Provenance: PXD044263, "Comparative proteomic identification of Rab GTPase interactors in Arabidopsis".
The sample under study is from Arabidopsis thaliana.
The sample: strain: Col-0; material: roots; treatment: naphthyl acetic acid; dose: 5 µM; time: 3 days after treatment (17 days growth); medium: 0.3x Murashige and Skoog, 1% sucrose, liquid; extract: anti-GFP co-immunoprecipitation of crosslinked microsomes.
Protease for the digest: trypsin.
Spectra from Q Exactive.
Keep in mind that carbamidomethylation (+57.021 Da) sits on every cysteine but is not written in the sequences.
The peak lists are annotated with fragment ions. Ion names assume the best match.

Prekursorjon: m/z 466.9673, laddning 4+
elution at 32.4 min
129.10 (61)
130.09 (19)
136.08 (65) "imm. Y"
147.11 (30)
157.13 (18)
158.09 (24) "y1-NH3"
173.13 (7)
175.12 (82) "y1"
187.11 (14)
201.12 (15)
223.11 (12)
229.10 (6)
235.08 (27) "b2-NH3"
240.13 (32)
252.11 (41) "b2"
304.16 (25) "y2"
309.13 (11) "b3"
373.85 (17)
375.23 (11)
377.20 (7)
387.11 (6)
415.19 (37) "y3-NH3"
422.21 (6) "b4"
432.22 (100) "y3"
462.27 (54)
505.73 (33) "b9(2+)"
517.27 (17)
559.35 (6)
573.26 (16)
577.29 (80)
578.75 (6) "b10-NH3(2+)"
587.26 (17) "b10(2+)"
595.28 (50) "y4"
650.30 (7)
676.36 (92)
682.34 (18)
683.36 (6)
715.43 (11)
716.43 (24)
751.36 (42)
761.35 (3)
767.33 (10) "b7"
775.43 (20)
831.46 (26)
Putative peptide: NHGIDTEKDYPYQER
Match probability: 99%
Close rivals: none found
PTMs: none | Calculated monoisotopic mass: 1863.8388 Da | Backbone bonds with an ion: 10 of 14 | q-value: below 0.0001 | Neutral mass: 1863.840 Da